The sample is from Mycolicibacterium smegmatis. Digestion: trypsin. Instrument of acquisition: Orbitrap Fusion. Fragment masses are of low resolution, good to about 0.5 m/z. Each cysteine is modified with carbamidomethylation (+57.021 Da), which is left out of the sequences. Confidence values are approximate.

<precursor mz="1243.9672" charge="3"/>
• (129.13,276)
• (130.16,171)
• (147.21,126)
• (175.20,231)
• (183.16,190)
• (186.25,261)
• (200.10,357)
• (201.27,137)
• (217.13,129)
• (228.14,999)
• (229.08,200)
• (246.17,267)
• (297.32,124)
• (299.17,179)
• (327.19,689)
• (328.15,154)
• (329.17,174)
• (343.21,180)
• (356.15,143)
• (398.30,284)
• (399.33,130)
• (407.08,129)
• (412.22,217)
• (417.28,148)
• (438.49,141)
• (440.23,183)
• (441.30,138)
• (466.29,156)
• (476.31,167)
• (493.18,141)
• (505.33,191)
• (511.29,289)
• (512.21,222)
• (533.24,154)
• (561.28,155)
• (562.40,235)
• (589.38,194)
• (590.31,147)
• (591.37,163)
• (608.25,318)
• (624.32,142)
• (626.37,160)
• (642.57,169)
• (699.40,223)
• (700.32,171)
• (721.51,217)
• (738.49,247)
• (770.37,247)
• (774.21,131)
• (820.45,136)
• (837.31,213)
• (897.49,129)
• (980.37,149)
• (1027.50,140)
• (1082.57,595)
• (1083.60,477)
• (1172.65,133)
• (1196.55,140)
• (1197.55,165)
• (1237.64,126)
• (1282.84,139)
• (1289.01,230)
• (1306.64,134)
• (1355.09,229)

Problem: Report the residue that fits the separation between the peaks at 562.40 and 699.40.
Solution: Spacing 137.00 -> histidine (H), residue mass 137.06.

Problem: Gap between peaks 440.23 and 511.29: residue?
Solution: The gap is 71.06, which matches alanine (A), residue mass 71.04.

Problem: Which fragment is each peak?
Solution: 129.13 y1-H2O; 147.21 y1; 200.10 a2; 228.14 b2; 246.17 y2; 299.17 a3; 327.19 b3; 343.21 y3-H2O; 440.23 b4; 505.33 y5; 511.29 b5; 562.40 y6; 608.25 b6-NH3; 699.40 y7; 738.49 b7; 770.37 y8; 1082.57 y11; 1083.60 y11+i; 1196.55 y12; 1282.84 b12

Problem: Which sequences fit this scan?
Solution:
  LNVLANIVGKPYSQIFSEFEGNLNPSQAHGSGDVK (prob. 0.99)

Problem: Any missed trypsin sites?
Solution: None present.

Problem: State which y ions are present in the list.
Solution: y1, y2, y5, y6, y7, y8, y11 and y12.